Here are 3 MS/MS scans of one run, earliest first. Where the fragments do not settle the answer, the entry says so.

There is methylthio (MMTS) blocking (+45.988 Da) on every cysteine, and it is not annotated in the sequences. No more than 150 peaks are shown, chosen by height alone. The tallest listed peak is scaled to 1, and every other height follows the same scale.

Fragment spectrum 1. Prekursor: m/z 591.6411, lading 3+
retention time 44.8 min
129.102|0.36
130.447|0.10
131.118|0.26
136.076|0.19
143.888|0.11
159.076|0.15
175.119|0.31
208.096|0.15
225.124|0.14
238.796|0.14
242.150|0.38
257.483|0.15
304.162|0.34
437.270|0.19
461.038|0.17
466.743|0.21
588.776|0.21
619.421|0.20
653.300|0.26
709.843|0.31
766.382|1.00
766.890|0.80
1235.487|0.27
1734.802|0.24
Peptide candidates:
- IQLLEEDLE(+14.02)RSEER - 35%
- IQLLEEDLERSE(+14.02)ER - 35%
- IQLLEEDLER(+14.02)SEER - 10%
- IQLLEEDLERSEE(+14.02)R - 5%
The peaks do not settle the modification site.
Identified fragments (first sequence): y1 175.119; b2-NH3 225.124; b2 242.150; y2 304.162; y7²⁺ 466.743; y9²⁺ 588.776; y10²⁺ 653.300; y11²⁺ 709.843; y12²⁺ 766.382; y12²⁺ M+1 766.890

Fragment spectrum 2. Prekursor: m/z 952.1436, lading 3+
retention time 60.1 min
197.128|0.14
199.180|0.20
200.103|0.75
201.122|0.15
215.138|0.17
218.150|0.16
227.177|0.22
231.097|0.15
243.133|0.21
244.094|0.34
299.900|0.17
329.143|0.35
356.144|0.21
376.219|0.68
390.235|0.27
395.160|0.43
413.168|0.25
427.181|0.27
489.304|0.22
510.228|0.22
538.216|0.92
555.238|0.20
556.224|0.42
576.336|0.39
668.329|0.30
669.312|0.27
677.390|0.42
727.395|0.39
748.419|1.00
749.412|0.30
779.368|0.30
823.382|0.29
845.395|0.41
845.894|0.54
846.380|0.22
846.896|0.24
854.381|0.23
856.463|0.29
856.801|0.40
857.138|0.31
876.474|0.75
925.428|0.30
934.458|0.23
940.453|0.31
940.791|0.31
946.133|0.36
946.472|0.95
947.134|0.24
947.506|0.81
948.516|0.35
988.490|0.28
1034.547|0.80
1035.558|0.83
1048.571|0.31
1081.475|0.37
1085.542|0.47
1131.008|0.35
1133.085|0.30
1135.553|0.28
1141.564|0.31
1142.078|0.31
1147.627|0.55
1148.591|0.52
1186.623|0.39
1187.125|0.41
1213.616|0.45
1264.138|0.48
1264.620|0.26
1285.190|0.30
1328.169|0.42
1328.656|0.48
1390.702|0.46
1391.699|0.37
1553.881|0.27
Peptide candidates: no peptide assigned

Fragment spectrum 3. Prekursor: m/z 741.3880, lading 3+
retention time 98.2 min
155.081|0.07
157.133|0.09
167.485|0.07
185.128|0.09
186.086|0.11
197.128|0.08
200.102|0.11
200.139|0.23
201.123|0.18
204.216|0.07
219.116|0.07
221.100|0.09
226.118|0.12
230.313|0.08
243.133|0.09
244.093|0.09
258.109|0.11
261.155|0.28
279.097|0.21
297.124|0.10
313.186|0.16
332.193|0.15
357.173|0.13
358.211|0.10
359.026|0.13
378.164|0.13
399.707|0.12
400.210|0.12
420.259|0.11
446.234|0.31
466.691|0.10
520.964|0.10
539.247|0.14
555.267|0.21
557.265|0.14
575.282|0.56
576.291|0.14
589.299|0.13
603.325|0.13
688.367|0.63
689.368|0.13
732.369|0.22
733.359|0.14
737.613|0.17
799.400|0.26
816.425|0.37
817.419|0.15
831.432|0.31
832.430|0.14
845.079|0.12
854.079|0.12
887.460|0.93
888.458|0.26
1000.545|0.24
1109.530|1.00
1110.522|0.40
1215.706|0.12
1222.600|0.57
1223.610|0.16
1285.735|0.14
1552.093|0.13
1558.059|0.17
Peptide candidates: none found

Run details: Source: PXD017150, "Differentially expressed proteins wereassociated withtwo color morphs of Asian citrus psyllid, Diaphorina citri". The sample is from Diaphorina citri. The study compares protein profiles of blue and non-blue (gray and yellow) color morphs of the Asian citrus psyllid, which differ in flight capacity and in how efficiently they transmit the Huanglongbing-associated bacterium. It also asks how infection with that bacterium changes the abundance of immunity-related proteins in each morph. Whole psyllids cryoground, TCA/acetone precipitation, urea/TEAB resuspension, DTT reduction, MMTS alkylation, trypsin digestion, MCX SPE cleanup; LC-MS/MS on a Q Exactive. The digest was prepared with trypsin. Spectra from Q Exactive.